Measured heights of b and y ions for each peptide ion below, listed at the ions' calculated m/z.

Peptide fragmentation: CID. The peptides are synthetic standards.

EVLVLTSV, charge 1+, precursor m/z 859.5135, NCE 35
BEGIN PEAKS
[306.166,31] [y_3];
[342.202,219] [b_3];
[419.250,125] [y_4];
[441.271,437] [b_4];
[518.318,172] [y_5];
[554.355,687] [b_5];
[631.403,140] [y_6];
[655.403,999] [b_6];
[742.435,765] [b_7]
END PEAKS

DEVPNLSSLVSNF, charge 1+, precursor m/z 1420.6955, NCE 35
BEGIN PEAKS
[666.346,30] [y_6];
[668.325,40] [b_6];
[753.378,50] [y_7];
[755.357,50] [b_7];
[842.389,40] [b_8];
[866.462,30] [y_8];
[955.473,250] [b_9];
[1054.542,689] [b_10];
[1077.557,999] [y_10];
[1141.573,170] [b_11];
[1176.626,140] [y_11];
[1255.616,220] [b_12];
[1305.668,10] [y_12]
END PEAKS

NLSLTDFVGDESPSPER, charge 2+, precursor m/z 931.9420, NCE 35
BEGIN PEAKS
[315.166,20] [b_3];
[401.214,150] [y_3];
[428.250,20] [b_4];
[458.704,10] [y_8^2+];
[487.215,10] [y_9^2+];
[488.246,50] [y_4];
[529.298,70] [b_5];
[536.749,10] [y_10^2+];
[585.299,609] [y_5];
[610.283,30] [y_11^2+];
[644.325,60] [b_6];
[667.797,10] [y_12^2+];
[672.331,480] [y_6];
[718.320,20] [y_13^2+];
[774.862,290] [y_14^2+];
[791.393,80] [b_7];
[801.374,240] [y_7];
[818.378,220] [y_15^2+];
[874.921,110] [y_16^2+];
[890.462,330] [b_8];
[916.401,230] [y_8];
[947.483,60] [b_9];
[973.422,999] [y_9];
[1062.510,80] [b_10];
[1072.491,270] [y_10];
[1191.553,170] [b_11];
[1219.559,190] [y_11];
[1278.585,240] [b_12];
[1334.586,190] [y_12];
[1375.638,20] [b_13];
[1435.634,200] [y_13];
[1462.670,120] [b_14];
[1548.718,80] [y_14];
[1635.750,70] [y_15];
[1688.765,60] [b_16]
END PEAKS

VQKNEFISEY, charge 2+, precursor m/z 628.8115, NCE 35
BEGIN PEAKS
[182.081,30] [y_1];
[228.134,110] [b_2];
[311.124,60] [y_2];
[356.229,30] [b_3];
[398.156,400] [y_3];
[430.237,20] [b_7^2+];
[470.272,40] [b_4];
[473.753,50] [b_8^2+];
[511.240,170] [y_4];
[515.248,30] [y_8^2+];
[538.275,430] [b_9^2+];
[579.277,90] [y_9^2+];
[599.315,160] [b_5];
[658.308,120] [y_5];
[746.383,210] [b_6];
[787.351,10] [y_6];
[859.467,999] [b_7];
[901.394,60] [y_7];
[946.499,190] [b_8];
[1029.489,390] [y_8];
[1075.542,90] [b_9];
[1157.547,10] [y_9]
END PEAKS

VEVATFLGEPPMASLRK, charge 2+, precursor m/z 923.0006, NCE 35
BEGIN PEAKS
[328.187,20] [b_3];
[399.224,10] [b_4];
[416.298,10] [y_3];
[503.330,30] [y_4];
[514.781,10] [y_9^2+];
[574.367,30] [y_5];
[647.340,30] [b_6];
[673.368,40] [y_12^2+];
[723.892,60] [y_13^2+];
[759.411,70] [y_14^2+];
[760.424,40] [b_7];
[802.460,50] [y_7];
[808.945,150] [y_15^2+];
[817.445,40] [b_8];
[849.948,20] [b_16^2+];
[873.466,30] [y_16^2+];
[899.513,999] [y_8];
[946.488,60] [b_9];
[1028.556,100] [y_9];
[1043.541,10] [b_10];
[1085.577,450] [y_10];
[1198.661,200] [y_11];
[1345.730,80] [y_12];
[1446.777,40] [y_13];
[1517.814,10] [y_14]
END PEAKS

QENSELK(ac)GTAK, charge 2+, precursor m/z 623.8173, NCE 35
BEGIN PEAKS
[218.150,170] [y_2];
[258.108,270] [b_2];
[319.198,90] [y_3];
[330.208,40] [y_6^2+];
[372.151,90] [b_3];
[376.219,999] [y_4];
[394.729,10] [y_7^2+];
[436.211,60] [b_7^2+];
[438.245,60] [y_8^2+];
[459.183,80] [b_4];
[464.722,70] [b_8^2+];
[495.267,270] [y_9^2+];
[515.246,130] [b_9^2+];
[546.325,889] [y_5];
[550.765,280] [b_10^2+];
[559.788,370] [y_10^2+];
[588.226,200] [b_5];
[659.409,949] [y_6];
[701.310,140] [b_6];
[788.451,400] [y_7];
[871.416,70] [b_7];
[875.483,210] [y_8];
[928.437,50] [b_8];
[989.526,420] [y_9];
[1029.485,50] [b_9];
[1100.522,440] [b_10];
[1118.569,70] [y_10]
END PEAKS

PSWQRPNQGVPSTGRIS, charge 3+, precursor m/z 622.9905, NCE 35
BEGIN PEAKS
[359.198,170] [y_7^2+];
[432.257,20] [y_4];
[497.746,70] [b_8^2+];
[499.230,30] [b_4];
[526.257,150] [b_9^2+];
[533.304,50] [y_5];
[558.294,40] [y_11^2+];
[575.791,500] [b_10^2+];
[606.820,20] [y_12^2+];
[655.331,60] [b_5];
[684.871,50] [y_13^2+];
[717.389,999] [y_7];
[718.357,340] [b_13^2+];
[748.900,70] [y_14^2+];
[752.384,10] [b_6];
[816.457,20] [y_8];
[824.919,20] [b_15^2+];
[841.940,220] [y_15^2+];
[866.427,20] [b_7];
[873.479,20] [y_9];
[881.461,50] [b_16^2+];
[885.456,110] [y_16^2+];
[1051.507,20] [b_9];
[1150.575,120] [b_10]
END PEAKS

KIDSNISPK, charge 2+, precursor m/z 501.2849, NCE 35
BEGIN PEAKS
[147.113,10] [y_1];
[242.186,60] [b_2];
[244.166,260] [y_2];
[331.198,150] [y_3];
[357.213,110] [b_3];
[428.232,10] [b_8^2+];
[444.282,30] [y_4];
[558.325,40] [y_5];
[645.357,260] [y_6];
[671.372,80] [b_6];
[758.404,270] [b_7];
[760.384,999] [y_7];
[855.457,40] [b_8];
[873.468,809] [y_8]
END PEAKS

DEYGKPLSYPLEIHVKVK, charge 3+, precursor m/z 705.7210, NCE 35
BEGIN PEAKS
[245.077,70] [b_2];
[246.181,40] [y_2];
[297.132,30] [b_5^2+];
[362.247,50] [y_6^2+];
[374.276,60] [y_3];
[408.140,50] [b_3];
[426.769,30] [y_7^2+];
[465.162,80] [b_4];
[473.345,90] [y_4];
[483.311,40] [y_8^2+];
[531.837,549] [y_9^2+];
[575.774,70] [b_10^2+];
[593.257,50] [b_5];
[610.404,200] [y_5];
[613.369,100] [y_10^2+];
[632.316,30] [b_11^2+];
[656.885,110] [y_11^2+];
[690.309,60] [b_6];
[696.838,90] [b_12^2+];
[723.488,150] [y_6];
[753.380,220] [b_13^2+];
[761.953,999] [y_13^2+];
[803.393,30] [b_7];
[821.909,160] [b_14^2+];
[826.001,120] [y_14^2+];
[852.530,220] [y_7];
[854.511,470] [y_15^2+];
[871.443,160] [b_15^2+];
[890.425,100] [b_8];
[935.491,410] [b_16^2+];
[965.614,110] [y_8];
[985.025,290] [b_17^2+];
[1053.489,260] [b_9];
[1062.667,310] [y_9];
[1150.542,30] [b_10];
[1225.730,20] [y_10];
[1263.626,20] [b_11];
[1312.762,20] [y_11];
[1392.668,40] [b_12];
[1505.752,40] [b_13]
END PEAKS

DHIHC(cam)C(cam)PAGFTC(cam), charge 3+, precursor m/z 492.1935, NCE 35
BEGIN PEAKS
[179.048,290] [y_1];
[183.592,20] [b_3^2+];
[253.093,60] [b_2];
[280.096,210] [y_2];
[332.137,30] [b_5^2+];
[366.177,50] [b_3];
[412.152,160] [b_6^2+];
[427.165,140] [y_3];
[460.679,60] [b_7^2+];
[484.186,120] [y_4];
[496.197,30] [b_8^2+];
[503.236,80] [b_4];
[524.708,70] [b_9^2+];
[598.242,969] [b_10^2+];
[611.744,30] [y_10^2+];
[648.766,999] [b_11^2+];
[652.276,30] [y_6];
[663.267,20] [b_5];
[680.273,30] [y_11^2+];
[823.297,20] [b_6]
END PEAKS